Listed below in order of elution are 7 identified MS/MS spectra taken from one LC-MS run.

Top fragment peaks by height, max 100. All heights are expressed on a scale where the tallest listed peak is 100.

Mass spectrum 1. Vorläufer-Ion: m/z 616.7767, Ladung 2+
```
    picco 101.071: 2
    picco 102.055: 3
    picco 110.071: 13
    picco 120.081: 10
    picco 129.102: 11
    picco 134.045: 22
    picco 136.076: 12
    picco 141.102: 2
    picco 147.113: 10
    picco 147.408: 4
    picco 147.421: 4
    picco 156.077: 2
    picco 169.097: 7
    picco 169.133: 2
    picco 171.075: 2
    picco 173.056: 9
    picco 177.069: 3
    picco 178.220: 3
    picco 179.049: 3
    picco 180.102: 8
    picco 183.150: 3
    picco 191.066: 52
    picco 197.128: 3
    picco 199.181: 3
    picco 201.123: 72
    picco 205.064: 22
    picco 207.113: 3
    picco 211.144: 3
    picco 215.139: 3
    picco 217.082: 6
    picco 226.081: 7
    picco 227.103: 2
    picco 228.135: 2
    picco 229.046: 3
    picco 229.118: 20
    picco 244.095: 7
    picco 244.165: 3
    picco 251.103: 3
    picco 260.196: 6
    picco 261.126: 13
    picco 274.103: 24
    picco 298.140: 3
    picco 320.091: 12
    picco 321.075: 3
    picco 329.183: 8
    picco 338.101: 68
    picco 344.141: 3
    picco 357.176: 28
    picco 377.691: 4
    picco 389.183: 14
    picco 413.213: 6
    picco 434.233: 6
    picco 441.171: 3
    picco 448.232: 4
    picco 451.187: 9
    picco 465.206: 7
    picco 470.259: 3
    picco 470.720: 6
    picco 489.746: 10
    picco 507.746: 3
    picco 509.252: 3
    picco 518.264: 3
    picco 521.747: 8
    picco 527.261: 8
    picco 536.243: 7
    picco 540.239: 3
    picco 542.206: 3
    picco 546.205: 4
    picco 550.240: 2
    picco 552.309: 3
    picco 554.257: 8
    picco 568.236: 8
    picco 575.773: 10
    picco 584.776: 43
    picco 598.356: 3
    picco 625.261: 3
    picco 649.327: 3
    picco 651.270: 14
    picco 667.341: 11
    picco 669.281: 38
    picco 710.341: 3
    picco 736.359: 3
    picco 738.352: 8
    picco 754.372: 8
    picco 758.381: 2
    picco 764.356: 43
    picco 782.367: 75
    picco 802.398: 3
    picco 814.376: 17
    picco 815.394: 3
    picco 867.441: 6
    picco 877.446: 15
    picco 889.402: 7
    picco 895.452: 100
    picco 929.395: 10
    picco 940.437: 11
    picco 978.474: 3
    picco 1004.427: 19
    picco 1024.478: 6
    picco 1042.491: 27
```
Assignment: DLDSHTLIM[Oxidation]GD
Conf.: 99%
Elemental formula: C50H81N13O21S | Precursor error: -0.2 ppm | Share of listed intensity explained: 68% | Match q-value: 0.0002
Fragment matches: 110.071 (imm H); 134.045 (y1); 173.056 (y2-H2O); 177.069 (int. M[Oxidation]G-CO); 191.066 (y2); 197.128 (int. TL-H2O); 201.123 (a2); 205.064 (int. M[Oxidation]G); 215.139 (int. TL); 229.118 (b2); 261.126 (int. IM[Oxidation]); 274.103 (y3-CH4SO); 320.091 (y3-H2O); 338.101 (y3); 344.141 (b3); 441.171 (int. DSHT); 448.232 (b8++); 451.187 (y4); 521.747 (b9++); 540.239 (a5); 568.236 (b5); 584.776 (precursor-CH4SO++); 651.270 (b6-H2O); 669.281 (b6); 754.372 (a7); 764.356 (b7-H2O); 782.367 (b7); 877.446 (b8-H2O); 889.402 (y8); 895.452 (b8); 940.437 (y9-CH4SO); 1004.427 (y9); 1024.478 (b9-H2O); 1042.491 (b9)

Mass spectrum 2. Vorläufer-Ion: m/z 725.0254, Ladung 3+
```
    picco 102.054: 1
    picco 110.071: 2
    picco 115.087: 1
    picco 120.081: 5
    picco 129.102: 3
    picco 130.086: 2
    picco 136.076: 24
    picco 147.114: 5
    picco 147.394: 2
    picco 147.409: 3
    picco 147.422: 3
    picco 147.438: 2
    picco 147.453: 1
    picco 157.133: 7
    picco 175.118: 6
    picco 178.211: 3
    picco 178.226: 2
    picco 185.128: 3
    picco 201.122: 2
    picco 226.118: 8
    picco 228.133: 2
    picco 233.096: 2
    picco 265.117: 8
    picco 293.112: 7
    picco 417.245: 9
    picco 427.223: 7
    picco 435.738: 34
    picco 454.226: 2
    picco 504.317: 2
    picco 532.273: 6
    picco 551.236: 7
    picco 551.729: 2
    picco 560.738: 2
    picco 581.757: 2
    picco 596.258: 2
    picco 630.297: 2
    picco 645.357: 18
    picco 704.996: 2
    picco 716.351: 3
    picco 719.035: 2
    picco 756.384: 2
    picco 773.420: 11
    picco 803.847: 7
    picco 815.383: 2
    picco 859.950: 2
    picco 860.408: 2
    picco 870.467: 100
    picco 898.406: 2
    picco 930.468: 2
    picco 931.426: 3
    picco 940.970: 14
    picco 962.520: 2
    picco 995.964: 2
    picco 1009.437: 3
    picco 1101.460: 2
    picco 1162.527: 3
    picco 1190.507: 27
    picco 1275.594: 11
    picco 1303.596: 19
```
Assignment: YEYAREGYSALPQLDIER
Conf.: 90%
Elemental formula: C97H145N25O32 | Precursor error: +2.6 ppm | Share of listed intensity explained: 80% | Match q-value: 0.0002
Fragment matches: 102.054 (imm E); 136.076 (imm Y); 157.133 (int. AL-CO); 175.118 (y1); 185.128 (int. AL); 226.118 (int. PQ); 265.117 (a2); 293.112 (b2); 417.245 (y3); 427.223 (y7-NH3++); 435.738 (y7++); 454.226 (int. PQLD); 532.273 (y4); 551.236 (b9-H2O++); 551.729 (b9-NH3++); 645.357 (y5); 756.384 (y6-NH3); 773.420 (y6); 870.467 (y7); 940.970 (y16++); 1101.460 (b9-H2O); 1162.527 (a10); 1190.507 (b10); 1275.594 (a11); 1303.596 (b11)

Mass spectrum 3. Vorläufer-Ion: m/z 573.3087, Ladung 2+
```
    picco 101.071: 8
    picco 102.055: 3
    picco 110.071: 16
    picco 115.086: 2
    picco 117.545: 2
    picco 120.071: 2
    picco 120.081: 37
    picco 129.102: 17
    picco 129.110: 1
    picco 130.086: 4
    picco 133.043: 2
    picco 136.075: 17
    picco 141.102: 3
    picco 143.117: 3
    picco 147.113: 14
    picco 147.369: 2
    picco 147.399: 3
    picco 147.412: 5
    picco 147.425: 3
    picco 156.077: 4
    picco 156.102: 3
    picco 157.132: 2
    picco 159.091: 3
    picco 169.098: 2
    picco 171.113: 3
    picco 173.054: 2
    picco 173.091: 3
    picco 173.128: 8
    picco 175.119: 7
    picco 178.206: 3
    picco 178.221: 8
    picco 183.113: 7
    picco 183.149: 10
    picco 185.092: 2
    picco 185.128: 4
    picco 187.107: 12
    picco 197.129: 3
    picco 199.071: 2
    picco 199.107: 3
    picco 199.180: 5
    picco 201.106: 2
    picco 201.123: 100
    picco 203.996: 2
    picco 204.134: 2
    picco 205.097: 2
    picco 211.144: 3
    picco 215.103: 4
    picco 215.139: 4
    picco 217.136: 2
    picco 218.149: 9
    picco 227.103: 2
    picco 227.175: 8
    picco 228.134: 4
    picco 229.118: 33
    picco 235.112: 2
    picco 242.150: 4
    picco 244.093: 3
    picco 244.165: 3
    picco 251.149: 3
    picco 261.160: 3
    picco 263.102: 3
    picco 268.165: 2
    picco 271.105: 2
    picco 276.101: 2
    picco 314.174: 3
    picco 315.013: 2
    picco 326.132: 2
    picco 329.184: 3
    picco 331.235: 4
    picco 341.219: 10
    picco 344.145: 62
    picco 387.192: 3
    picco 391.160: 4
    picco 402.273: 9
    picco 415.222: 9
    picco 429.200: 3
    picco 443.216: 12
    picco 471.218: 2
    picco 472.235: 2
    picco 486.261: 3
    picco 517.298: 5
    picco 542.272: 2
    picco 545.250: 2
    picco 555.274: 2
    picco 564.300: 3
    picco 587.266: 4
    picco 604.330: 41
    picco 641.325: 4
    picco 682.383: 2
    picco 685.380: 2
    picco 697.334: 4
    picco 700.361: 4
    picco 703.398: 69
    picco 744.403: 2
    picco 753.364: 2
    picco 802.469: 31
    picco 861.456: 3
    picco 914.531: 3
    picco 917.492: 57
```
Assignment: DLDVVSDALAK
Conf.: 99%
Elemental formula: C49H84N12O19 | Precursor error: +4.6 ppm | Share of listed intensity explained: 62% | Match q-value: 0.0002
Fragment matches: 129.102 (y1-H2O); 130.086 (y1-NH3); 147.113 (y1); 157.132 (int. AL-CO); 169.098 (int. VS-H2O); 185.128 (int. AL); 187.107 (int. VS); 201.123 (a2); 215.103 (int. DV); 218.149 (y2); 229.118 (b2); 314.174 (int. DVV); 326.132 (b3-H2O); 331.235 (y3); 344.145 (b3); 387.192 (int. SDAL); 402.273 (y4); 415.222 (a4); 443.216 (b4); 517.298 (y5); 564.300 (precursor-H2O++); 604.330 (y6); 685.380 (y7-H2O); 703.398 (y7); 802.469 (y8); 917.492 (y9)

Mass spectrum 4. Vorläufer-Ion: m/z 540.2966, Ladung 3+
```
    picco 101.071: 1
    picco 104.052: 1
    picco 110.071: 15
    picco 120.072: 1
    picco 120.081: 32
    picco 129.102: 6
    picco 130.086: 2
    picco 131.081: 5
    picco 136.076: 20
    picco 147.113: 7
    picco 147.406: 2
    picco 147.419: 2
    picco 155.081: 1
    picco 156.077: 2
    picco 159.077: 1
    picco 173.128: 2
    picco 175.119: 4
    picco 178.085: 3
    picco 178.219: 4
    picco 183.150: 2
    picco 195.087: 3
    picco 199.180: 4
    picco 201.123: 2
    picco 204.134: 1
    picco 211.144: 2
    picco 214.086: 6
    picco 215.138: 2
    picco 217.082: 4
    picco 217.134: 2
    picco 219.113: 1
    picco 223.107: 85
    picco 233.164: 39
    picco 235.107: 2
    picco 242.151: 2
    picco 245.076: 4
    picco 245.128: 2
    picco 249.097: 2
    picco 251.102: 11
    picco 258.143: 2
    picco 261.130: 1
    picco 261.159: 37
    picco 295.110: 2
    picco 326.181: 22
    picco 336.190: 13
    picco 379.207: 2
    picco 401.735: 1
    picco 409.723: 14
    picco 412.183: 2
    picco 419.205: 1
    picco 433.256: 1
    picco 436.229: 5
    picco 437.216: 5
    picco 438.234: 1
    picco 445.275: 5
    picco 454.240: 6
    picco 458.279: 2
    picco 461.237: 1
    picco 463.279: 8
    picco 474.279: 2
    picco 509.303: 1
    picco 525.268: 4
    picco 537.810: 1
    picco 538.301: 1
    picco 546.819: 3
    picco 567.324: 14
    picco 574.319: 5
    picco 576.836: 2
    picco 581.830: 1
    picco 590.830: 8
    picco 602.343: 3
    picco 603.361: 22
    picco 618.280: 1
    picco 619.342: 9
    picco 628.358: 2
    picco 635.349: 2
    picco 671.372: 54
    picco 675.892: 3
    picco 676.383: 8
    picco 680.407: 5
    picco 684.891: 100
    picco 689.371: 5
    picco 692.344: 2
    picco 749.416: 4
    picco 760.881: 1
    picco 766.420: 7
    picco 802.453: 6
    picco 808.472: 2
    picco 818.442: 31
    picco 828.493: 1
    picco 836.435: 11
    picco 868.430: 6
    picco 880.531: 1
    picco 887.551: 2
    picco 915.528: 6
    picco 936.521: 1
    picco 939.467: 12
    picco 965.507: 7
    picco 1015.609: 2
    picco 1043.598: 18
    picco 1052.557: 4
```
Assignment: SYYLRGAGALLQHGL
Conf.: 99%
Elemental formula: C74H115N21O20 | Precursor error: +3.2 ppm | Share of listed intensity explained: 46% | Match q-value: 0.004
Fragment matches: 101.071 (imm Q); 110.071 (imm H); 136.076 (imm Y); 195.087 (int. HG); 219.113 (y4-NH3++); 223.107 (a2); 242.151 (int. LQ); 251.102 (b2); 326.181 (y3); 379.207 (int. LQH); 433.256 (int. YLR); 436.229 (y4-H2O); 437.216 (y4-NH3); 454.240 (y4); 461.237 (b9-H2O++); 538.301 (y11-NH3++); 546.819 (y11++); 567.324 (y5); 574.319 (b11-H2O++); 603.361 (y12++); 676.383 (y13-NH3++); 680.407 (y6); 684.891 (y13++); 766.420 (y14++); 808.472 (y8); 868.430 (b8); 936.521 (y10); 939.467 (b9); 1052.557 (b10)

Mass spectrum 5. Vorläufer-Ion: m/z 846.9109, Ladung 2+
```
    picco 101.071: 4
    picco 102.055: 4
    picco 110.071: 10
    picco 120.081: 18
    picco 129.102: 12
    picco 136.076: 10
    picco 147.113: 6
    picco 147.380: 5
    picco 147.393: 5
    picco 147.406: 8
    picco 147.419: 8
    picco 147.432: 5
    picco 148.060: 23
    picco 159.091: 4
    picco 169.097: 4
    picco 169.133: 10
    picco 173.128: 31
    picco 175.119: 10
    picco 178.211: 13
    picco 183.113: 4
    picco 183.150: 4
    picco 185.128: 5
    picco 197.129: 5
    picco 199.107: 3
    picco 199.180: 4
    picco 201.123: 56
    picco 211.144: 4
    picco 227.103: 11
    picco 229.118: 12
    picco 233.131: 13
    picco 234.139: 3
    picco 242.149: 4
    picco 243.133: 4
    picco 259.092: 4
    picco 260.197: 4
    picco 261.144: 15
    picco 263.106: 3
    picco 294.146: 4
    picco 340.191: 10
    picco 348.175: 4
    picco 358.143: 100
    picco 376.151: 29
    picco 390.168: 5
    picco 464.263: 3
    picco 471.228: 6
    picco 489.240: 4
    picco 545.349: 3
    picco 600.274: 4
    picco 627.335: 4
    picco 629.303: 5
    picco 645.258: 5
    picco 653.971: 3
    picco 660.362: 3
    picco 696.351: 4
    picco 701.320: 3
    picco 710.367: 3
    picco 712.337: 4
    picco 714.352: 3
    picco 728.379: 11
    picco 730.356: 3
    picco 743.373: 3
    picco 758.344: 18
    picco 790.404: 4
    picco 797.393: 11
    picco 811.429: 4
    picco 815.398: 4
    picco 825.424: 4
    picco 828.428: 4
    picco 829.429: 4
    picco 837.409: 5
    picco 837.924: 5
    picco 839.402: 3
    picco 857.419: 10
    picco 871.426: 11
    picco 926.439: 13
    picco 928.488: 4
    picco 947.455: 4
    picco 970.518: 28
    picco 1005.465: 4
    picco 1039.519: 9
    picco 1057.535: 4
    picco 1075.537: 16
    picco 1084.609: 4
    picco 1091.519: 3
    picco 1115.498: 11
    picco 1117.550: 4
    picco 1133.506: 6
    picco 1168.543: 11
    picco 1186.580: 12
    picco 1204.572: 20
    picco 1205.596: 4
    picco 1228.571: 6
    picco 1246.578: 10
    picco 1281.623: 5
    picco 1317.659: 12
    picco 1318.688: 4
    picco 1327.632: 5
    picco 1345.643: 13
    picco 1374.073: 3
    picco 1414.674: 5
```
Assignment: EVM[Oxidation]LETYNHLVSLE
Conf.: 99%
Elemental formula: C74H117N17O26S | Precursor error: -0.2 ppm | Share of listed intensity explained: 47% | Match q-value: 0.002
Fragment matches: 102.055 (a1); 110.071 (imm H); 136.076 (imm Y); 148.060 (y1); 201.123 (a2); 229.118 (b2); 243.133 (y2-H2O); 261.144 (y2); 348.175 (y3); 358.143 (b3-H2O); 376.151 (b3); 390.168 (int. M[Oxidation]LE); 464.263 (int. NHLV); 471.228 (b4-H2O); 489.240 (b4); 600.274 (b5-H2O); 701.320 (b6-H2O); 811.429 (y7); 1057.535 (y9-H2O); 1075.537 (y9); 1115.498 (b9-H2O); 1133.506 (b9); 1186.580 (y10-H2O); 1204.572 (y10); 1228.571 (b10-H2O); 1246.578 (b10); 1317.659 (y11); 1327.632 (b11-H2O); 1345.643 (b11); 1414.674 (b12-H2O)

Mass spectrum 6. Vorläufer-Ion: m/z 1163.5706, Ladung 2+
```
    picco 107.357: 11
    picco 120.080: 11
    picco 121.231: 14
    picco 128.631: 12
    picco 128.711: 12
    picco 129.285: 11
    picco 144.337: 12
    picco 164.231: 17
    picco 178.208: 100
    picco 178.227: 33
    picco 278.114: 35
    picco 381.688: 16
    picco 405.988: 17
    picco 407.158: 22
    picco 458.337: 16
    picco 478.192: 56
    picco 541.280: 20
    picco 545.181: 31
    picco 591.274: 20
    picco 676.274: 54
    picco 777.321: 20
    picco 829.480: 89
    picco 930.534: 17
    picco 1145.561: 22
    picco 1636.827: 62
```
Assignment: NYEALVGFDLC[Carbamidomethyl]NTPLSSVAQK
Conf.: 90%
Elemental formula: C102H160N26O34S | Precursor error: -1.9 ppm | Share of listed intensity explained: 43% | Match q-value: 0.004
Fragment matches: 120.080 (imm F); 278.114 (b2); 407.158 (b3); 478.192 (b4); 591.274 (b5); 829.480 (y8); 930.534 (y9); 1636.827 (y15)

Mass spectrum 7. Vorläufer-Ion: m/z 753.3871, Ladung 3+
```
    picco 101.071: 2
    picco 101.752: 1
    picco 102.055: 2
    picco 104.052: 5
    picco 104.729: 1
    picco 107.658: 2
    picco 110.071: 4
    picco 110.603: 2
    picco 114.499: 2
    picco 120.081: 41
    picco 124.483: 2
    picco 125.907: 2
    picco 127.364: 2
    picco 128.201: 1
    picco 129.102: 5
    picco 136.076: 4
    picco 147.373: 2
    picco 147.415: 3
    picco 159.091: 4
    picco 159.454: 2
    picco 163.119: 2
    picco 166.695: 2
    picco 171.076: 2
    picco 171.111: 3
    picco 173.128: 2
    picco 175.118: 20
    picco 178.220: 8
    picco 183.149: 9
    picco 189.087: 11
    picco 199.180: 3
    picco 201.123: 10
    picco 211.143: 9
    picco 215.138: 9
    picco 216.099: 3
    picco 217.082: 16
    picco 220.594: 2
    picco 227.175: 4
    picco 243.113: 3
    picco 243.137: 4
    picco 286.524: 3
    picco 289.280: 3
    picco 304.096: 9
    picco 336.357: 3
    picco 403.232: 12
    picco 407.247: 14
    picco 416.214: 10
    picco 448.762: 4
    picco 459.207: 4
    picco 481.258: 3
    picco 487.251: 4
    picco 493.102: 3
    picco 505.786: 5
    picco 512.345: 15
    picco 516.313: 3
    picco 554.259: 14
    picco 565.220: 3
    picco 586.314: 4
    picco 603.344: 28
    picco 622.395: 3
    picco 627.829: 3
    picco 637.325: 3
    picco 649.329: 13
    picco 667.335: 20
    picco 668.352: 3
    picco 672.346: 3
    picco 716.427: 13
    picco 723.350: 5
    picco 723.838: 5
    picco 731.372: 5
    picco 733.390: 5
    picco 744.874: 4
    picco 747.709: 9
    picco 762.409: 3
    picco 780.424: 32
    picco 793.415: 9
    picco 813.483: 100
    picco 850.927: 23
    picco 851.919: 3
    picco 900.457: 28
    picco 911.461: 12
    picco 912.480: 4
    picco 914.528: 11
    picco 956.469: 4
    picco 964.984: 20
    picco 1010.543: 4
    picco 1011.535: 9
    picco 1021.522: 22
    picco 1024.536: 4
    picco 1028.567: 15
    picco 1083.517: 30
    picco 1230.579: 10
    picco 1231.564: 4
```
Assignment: LDSHTLIMGDFNTPLSILDR
Conf.: 99%
Elemental formula: C99H160N26O32S | Precursor error: -0.8 ppm | Share of listed intensity explained: 62% | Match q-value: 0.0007
Fragment matches: 104.052 (imm M); 110.071 (imm H); 120.081 (imm F); 175.118 (y1); 183.149 (int. PL-CO); 199.180 (int. LI-CO); 201.123 (a2); 211.143 (int. PL); 215.138 (int. TL); 216.099 (int. NT); 227.175 (int. LI); 304.096 (int. MGD); 403.232 (y3); 407.247 (y7++); 448.762 (y8-H2O++); 505.786 (y9-H2O++); 516.313 (y4); 554.259 (b5); 586.314 (y5-NH3); 603.344 (y5); 637.325 (y11-NH3++); 649.329 (b6-H2O); 667.335 (b6); 716.427 (y6); 747.709 (precursor-NH3+++); 762.409 (b7-H2O); 780.424 (b7); 813.483 (y7); 911.461 (b8); 914.528 (y8); 1011.535 (y9-NH3); 1028.567 (y9); 1083.517 (b10); 1230.579 (b11); 1231.564 (b11 M+1)

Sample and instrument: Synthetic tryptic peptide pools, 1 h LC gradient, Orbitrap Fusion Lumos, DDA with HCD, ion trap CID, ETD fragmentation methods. Sample conditions: run type: standard; material: synthetic tryptic peptide pool. Fragmentation method: HCD. Origin: chemical peptide synthesis.